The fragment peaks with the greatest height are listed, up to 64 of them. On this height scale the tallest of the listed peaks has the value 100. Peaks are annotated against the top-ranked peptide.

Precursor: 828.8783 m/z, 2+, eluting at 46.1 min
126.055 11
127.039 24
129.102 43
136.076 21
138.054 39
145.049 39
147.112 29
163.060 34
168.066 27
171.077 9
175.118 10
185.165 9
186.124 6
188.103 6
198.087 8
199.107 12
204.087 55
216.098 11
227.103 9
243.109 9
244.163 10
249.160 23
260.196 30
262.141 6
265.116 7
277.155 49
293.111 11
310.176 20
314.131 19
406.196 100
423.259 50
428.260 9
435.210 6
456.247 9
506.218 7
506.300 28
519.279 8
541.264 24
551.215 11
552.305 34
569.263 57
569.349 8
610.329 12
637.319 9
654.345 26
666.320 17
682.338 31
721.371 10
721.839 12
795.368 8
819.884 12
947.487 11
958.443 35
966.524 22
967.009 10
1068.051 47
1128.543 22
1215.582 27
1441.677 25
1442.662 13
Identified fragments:
129.102: y1-H2O
136.076: Imm-Y
147.112: y1
188.103: a2
198.087: b2-H2O
216.098: b2
310.176: y2
406.196: internal-IYE
506.300: y4
666.320: y5
795.368: y6
819.884: prec-H2O^2+
958.443: y7
1128.543: y9
1215.582: y10
1441.677: y12
Peptide: QSPESGIYEC[+57.0215]PVYK
Confidence in the match: 90%
Modifications: carbamidomethylation on C10
Calculated monoisotopic mass: 1655.7501 Da
Precursor mass error: -4.9 ppm
Intensity explained: 32%
Backbone bonds with an ion: 9 of 13
Order not fixed by the main ion series: Q1-S2, P3-E4, G6-I7, P11-V12

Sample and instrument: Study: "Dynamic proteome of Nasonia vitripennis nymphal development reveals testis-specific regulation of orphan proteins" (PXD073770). Organism: Nasonia vitripennis. Cleaved with trypsin. The experiment used Q Exactive HF as its mass spectrometer.